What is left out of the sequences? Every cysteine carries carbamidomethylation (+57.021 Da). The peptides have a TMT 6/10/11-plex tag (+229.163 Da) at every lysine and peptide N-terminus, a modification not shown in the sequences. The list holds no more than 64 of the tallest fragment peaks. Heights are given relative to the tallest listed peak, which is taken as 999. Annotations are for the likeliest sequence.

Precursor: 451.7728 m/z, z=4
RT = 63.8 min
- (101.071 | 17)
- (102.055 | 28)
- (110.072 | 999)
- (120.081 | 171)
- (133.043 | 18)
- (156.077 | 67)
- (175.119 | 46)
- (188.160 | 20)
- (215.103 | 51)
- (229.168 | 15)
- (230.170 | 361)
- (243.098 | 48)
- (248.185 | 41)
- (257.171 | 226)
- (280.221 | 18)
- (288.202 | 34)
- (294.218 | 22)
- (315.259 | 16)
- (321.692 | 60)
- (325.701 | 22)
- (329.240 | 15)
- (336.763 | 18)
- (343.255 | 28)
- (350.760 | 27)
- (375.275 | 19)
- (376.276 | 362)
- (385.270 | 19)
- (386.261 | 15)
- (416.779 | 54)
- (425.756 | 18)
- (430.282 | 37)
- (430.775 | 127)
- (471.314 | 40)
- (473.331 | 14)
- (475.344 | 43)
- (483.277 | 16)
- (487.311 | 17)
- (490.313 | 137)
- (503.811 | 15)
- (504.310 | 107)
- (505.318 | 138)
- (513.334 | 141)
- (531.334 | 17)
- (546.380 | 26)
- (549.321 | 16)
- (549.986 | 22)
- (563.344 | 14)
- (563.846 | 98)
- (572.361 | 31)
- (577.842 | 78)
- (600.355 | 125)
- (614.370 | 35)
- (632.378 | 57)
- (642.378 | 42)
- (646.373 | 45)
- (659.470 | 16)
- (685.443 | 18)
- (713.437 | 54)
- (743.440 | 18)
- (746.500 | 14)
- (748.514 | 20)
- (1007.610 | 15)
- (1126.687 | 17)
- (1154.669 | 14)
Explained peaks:
110.072 immonium H
376.276 y1
230.170 cleaved tag
257.171 y2++
120.081 immonium F
513.334 y2
430.775 b3++
504.310 b4++
577.842 b5++
646.373 b6++
350.760 b2++
325.701 y3++
294.218 b1++
133.043 immonium C(cam)
1126.687 a5
1007.610 b4
1154.669 b5
Candidates, best first: {"KLCFFHHK": "near certain, 99%"}
Modified residues: only the fixed ones
Calculated monoisotopic mass: 1803.0587 Da
Cleavages seen: 7 of 7
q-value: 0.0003
From protein: Albumin domain-containing protein (AFM, A0ABI7XFI2)
Organism: Felis catus
Observed mass: 1803.062 Da
Order not shown by the fragments: none

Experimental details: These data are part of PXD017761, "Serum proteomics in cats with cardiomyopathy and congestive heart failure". The sample was prepared from Felis catus. Recorded for this sample: material: serum. For digestion, trypsin was used. The instrument used was Q Exactive.